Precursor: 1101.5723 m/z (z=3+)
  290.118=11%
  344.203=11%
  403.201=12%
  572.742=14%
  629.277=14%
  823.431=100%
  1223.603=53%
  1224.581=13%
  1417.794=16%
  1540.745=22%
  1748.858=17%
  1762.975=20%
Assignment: IMGHYENANNLLAVPTFPLSLLAPPTSFFK, weak
Annotation:
  290.118=11% = ?
  344.203=11% = ?
  403.201=12% = ?
  572.742=14% = b10(2+)
  629.277=14% = b11(2+)
  823.431=100% = y7
  1223.603=53% = ?
  1224.581=13% = ?
  1417.794=16% = y13
  1540.745=22% = b14
  1748.858=17% = ?
  1762.975=20% = y16

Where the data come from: In terms of species, the sample is from Saccharomyces cerevisiae. The sample: strain: BY4741; material: cells; genotype: ARD1-protein A tagged; treatment: bait Ard1p (NatA); extract: IgG affinity purification of translating ribosomes (sel-TRAP). The proteins had been digested by trypsin. For these measurements the instrument was Q Exactive and fragmentation was done by HCD.